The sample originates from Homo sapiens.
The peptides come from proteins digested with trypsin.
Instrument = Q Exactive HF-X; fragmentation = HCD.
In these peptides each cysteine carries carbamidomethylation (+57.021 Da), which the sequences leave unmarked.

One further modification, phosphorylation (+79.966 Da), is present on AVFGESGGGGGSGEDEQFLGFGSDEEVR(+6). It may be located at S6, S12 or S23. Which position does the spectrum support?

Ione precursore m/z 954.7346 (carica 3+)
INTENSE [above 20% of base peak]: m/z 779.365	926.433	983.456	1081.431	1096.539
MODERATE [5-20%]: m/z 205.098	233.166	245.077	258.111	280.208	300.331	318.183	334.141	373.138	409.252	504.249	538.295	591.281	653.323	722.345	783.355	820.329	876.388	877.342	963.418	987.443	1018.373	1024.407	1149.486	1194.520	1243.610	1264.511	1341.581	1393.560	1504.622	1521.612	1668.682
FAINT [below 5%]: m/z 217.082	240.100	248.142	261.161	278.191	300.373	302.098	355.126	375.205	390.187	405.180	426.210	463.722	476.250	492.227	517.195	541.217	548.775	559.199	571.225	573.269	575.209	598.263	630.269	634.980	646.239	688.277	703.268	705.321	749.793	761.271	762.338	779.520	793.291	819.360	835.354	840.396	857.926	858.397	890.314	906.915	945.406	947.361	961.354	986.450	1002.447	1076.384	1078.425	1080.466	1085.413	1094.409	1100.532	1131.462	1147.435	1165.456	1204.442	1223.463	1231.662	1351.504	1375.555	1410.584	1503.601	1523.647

Putting the modification on S23 matches y_9 at 1081.431, b_14 at 1149.486 and y_10 at 1194.520; putting it on S12 does not. y_9 at 1081.431, b_14 at 1149.486 and y_10 at 1194.520 will fit S23 but will not fit S6. Localized to S23: AVFGESGGGGGSGEDEQFLGFGS(ph)DEEVR(+6).

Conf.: 99%
Marked peaks: 205.098 [FG internal] | 217.082 [ES internal] | 233.166 [FL-CO internal] | 240.100 [EQ-H2O internal] | 245.077 [ED internal] | 258.111 [EQ internal] | 261.161 [FL internal] | 280.208 [y_2] | 302.098 [GED internal] | 318.183 [b_3] | 334.141 [FGE internal] | 355.126 [DEQ-H2O internal] | 373.138 [DEQ internal] | 375.205 [b_4] | 390.187 [y_7-H3PO4++] | 405.180 [EQF internal] | 409.252 [y_3] | 463.722 [y_8-H3PO4++] | 476.250 [a_5] | 492.227 [y_9-H3PO4++] | 504.249 [b_5] | 538.295 [y_4] | 541.217 [y_9++] | 548.775 [y_10-H3PO4++] | 573.269 [b_6-H2O] | 591.281 [b_6] | 653.323 [y_5] | 705.321 [b_8] | 722.345 [y_6-H3PO4] | 762.338 [b_9] | 779.365 [y_7-H3PO4] | 819.360 [b_10] | 820.329 [y_6] | 876.388 [b_11] | 877.342 [y_7] | 926.433 [y_8-H3PO4] | 945.406 [b_12-H2O] | 963.418 [b_12] | 983.456 [y_9-H3PO4] | 1024.407 [y_8] | 1081.431 [y_9] | 1096.539 [y_10-H3PO4] | 1131.462 [b_14-H2O] | 1149.486 [b_14] | 1194.520 [y_10] | 1243.610 [y_11-H3PO4] | 1264.511 [b_15] | 1341.581 [y_11] | 1375.555 [b_16-H2O] | 1393.560 [b_16] | 1503.601 [b_17-H2O] | 1521.612 [b_17] | 1668.682 [b_18]